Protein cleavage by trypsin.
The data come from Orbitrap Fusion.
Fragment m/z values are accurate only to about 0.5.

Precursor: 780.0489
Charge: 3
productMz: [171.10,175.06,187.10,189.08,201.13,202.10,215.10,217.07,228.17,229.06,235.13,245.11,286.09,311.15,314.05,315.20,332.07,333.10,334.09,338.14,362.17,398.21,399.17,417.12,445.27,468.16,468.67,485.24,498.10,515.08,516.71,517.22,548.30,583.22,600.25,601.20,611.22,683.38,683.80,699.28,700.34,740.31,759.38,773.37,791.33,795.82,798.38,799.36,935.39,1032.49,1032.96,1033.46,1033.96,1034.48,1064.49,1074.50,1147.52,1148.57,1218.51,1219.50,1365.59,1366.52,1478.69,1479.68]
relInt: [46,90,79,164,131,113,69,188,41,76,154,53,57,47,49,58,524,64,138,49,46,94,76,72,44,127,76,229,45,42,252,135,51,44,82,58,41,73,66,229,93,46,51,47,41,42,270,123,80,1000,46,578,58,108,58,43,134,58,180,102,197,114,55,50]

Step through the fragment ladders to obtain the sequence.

The uncharged mass of the precursor at m/z 780.0489 (3+) is 2337.125 Da.

Beginning at water plus a proton (19.018), read the y ions from the C-terminus:
y1 175.06: +156.04 = R
y2 338.14: +163.08 = Y
y3 485.24: +147.10 = F
y4 600.25: +115.01 = D
y5 699.28: +99.03 = V
y6 798.38: +99.10 = V
y7 935.39: +137.01 = H
y8 1032.49: +97.10 = P
y9 1147.52: +115.03 = D
y10 1218.51: +70.99 = A
y11 1365.59: +147.08 = F
y12 1478.69: +113.10 = L/I
Interval from the last y ion to the full peptide (MH+): 859.44 = a gap (residues unknown)

b ions, from the N-terminus, starting at a proton (1.007):
b2 217.07: +216.06 = tentatively D + T, or E + S, order unknown
b3 332.07: +115.00 = D
b4 445.27: +113.20 = L/I
b 759.38: +314.11 = tentatively K/Q + W, order unknown

Joining the ladders at b 759.38 and y 1478.69: 101.07 = T

Sequence with mass gaps: {216.06}DL{314.11}TLFADPHVVDFYR. L = Leu or Ile.

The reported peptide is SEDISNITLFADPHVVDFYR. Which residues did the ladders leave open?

SE accounts for the 216.06 gap (calc. 216.075).
SNI accounts for the 314.11 gap (calc. 314.159).
The peptide's calculated mass is 2337.128 Da.

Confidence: near certain
Peaks accounted for:
y1	175.06
y2	338.14
y3	485.24
y4	600.25
y5	699.28
y6	798.38
y7	935.39
y8	1032.49
y8++	516.71
y9	1147.52
y10	1218.51
y11	1365.59
y11++	683.38
y12	1478.69
y12++	740.31
b2	217.07
b3	332.07
b4	445.27
b7	759.38
y4-NH3	583.22
b3-H2O	314.05
a2	189.08
a4	417.12
y3-NH3 or y7++	468.16
y5 M+1	700.34
y6 M+1	799.36
y9 M+1	1148.57
y10 M+1	1219.50
y11 M+1	1366.52
y12 M+1	1479.68